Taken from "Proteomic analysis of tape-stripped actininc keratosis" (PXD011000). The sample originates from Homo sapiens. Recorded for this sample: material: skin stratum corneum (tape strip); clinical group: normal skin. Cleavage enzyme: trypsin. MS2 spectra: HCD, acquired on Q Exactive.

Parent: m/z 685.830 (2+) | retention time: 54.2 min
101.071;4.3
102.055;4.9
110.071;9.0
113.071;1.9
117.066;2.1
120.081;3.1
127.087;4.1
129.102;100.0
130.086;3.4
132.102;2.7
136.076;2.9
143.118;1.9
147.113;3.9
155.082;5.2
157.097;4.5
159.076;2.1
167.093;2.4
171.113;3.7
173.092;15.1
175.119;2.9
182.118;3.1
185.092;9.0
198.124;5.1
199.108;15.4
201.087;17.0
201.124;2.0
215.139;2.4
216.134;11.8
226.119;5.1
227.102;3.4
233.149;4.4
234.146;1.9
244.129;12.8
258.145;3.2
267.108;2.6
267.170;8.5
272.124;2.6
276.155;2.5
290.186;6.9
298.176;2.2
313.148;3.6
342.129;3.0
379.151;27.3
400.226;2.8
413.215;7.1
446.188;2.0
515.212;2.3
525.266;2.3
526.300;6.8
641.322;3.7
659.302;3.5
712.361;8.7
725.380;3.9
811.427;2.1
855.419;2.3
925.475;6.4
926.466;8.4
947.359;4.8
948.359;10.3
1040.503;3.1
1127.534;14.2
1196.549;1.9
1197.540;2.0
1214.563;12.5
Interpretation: [Carbamidomethyl]-VSSDNVADLHEK
Match confidence: 80%
Peak identities: imm E 102.055, imm H 110.071, a1 129.102, y1-NH3 130.086, int. VA-CO 143.118, y1 147.113, b1 157.097, int. VA 171.113, a2 216.134, b2-H2O 226.119, b2 244.129, y2-H2O 258.145, int. HE 267.108, y2 276.155, b3-H2O 313.148, y3 413.215, b4 446.188, y4 526.300, y5 641.322, b6 659.302, y6 712.361, y7 811.427, y8 925.475, y9 1040.503, y10 1127.534, y11-H2O 1196.549, y11-NH3 1197.540, y11 1214.563